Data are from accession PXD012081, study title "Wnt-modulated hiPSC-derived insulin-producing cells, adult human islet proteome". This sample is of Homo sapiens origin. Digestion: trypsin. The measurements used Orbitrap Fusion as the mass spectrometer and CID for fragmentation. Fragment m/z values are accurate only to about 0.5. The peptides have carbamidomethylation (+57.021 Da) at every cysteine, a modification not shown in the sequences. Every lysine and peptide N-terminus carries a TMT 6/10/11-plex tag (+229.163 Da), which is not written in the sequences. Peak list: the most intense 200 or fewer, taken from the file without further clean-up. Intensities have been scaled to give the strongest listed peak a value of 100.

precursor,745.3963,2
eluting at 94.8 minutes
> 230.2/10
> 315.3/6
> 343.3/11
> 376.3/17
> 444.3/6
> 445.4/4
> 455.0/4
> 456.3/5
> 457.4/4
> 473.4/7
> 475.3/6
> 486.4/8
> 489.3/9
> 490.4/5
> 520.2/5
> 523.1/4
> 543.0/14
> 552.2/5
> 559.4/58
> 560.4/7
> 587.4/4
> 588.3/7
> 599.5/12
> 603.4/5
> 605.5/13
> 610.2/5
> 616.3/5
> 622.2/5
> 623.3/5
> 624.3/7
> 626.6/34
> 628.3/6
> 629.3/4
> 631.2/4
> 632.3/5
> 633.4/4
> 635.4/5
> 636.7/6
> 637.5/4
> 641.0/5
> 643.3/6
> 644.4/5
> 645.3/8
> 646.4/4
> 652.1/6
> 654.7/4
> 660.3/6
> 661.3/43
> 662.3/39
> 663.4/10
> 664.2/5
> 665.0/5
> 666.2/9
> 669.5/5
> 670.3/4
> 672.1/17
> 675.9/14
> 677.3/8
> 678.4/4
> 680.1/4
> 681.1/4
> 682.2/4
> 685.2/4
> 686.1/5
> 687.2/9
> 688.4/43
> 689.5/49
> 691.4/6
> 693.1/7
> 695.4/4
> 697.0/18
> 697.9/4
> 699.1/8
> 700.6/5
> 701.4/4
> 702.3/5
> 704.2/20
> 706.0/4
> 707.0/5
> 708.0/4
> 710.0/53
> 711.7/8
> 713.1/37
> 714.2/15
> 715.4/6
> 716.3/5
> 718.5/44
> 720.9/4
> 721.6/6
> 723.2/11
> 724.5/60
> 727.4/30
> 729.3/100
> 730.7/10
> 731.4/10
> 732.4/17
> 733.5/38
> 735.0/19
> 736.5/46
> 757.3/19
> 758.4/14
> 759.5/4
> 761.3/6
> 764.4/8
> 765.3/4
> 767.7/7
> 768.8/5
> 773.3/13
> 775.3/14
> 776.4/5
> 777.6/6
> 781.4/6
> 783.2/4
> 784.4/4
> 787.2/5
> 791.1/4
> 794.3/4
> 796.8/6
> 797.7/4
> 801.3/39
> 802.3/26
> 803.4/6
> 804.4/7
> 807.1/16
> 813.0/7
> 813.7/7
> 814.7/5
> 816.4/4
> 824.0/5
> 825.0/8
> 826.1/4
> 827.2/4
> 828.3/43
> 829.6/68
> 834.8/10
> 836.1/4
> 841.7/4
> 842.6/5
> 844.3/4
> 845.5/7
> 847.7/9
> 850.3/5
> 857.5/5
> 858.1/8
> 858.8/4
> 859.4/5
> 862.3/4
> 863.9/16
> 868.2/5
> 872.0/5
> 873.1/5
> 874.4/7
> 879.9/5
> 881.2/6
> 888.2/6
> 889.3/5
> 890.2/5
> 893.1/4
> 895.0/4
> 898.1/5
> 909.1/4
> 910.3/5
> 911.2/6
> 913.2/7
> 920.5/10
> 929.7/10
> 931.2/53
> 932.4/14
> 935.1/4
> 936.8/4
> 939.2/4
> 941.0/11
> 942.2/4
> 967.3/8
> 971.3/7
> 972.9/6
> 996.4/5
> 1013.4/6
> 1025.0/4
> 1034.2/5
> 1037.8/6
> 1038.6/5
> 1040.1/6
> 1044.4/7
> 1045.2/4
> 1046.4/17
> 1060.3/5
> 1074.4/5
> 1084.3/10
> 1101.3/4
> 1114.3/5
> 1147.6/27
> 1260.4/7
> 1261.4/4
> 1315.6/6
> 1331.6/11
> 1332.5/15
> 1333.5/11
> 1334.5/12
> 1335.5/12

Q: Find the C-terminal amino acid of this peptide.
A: Residue: arginine (R).

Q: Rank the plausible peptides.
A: LTDEIPWGSSR (almost certain, 99%)

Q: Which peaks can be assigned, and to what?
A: 689.5 y6, 931.2 y8, 1046.4 y9, 1147.6 y10, 343.3 b1, 444.3 b2, 559.4 b3, 688.4 b4, 801.3 b5, 1315.6 b10, 315.3 a1, 660.3 a4, 736.5 prec-H2O 2+, 560.4 b3 M+1

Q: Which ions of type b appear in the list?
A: b1, b2, b3, b4, b5 and b10.